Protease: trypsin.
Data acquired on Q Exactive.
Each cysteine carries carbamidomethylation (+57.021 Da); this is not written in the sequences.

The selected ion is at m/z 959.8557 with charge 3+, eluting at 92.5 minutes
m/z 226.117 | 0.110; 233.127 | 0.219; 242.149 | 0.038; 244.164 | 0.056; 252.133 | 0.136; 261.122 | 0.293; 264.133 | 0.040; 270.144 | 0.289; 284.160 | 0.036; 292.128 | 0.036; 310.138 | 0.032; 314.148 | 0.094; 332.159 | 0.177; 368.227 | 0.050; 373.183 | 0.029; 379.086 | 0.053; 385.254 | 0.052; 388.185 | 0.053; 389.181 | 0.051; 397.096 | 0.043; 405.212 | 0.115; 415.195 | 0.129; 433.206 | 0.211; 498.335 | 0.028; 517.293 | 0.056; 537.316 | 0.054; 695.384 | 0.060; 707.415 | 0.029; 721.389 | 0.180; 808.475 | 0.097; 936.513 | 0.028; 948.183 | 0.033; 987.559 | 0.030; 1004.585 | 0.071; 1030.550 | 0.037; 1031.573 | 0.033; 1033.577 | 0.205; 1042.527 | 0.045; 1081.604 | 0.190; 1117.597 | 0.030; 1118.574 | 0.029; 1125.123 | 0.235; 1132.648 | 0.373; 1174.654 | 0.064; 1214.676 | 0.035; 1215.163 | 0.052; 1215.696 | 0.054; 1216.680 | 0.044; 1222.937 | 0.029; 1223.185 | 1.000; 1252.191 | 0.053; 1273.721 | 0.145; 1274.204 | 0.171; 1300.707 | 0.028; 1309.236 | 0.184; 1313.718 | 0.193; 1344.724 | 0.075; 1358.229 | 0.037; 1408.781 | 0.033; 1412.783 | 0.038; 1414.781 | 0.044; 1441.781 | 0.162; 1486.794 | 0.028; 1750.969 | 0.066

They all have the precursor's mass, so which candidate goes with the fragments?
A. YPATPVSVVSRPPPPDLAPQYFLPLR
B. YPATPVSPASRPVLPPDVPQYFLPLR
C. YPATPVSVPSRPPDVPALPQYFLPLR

B; YPATPVSPASRPVLPPDVPQYFLPLR.

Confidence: confident, 99%
Marked peaks:
internal PQ: 226.117
a2: 233.127
internal PAT-H2O: 252.133
b2: 261.122
internal QY-CO: 264.133
internal PAT: 270.144
internal PVS: 284.160
internal QY: 292.128
internal PPD: 310.138
b3-H2O: 314.148
b3: 332.159
y3-NH3: 368.227
y3: 385.254
internal PQY: 389.181
a4: 405.212
b4-H2O: 415.195
b4: 433.206
y4: 498.335
y8²⁺: 517.293
y12²⁺: 721.389
y6: 808.475
y7: 936.513
y8: 1033.577
y19²⁺: 1081.604
y20²⁺: 1125.123
y9: 1132.648
y21²⁺: 1174.654
y22-NH3²⁺: 1214.676
y22²⁺: 1223.185
y23²⁺: 1273.721
y24-NH3²⁺: 1300.707
y24²⁺: 1309.236
y11: 1344.724
y12: 1441.781
y15: 1750.969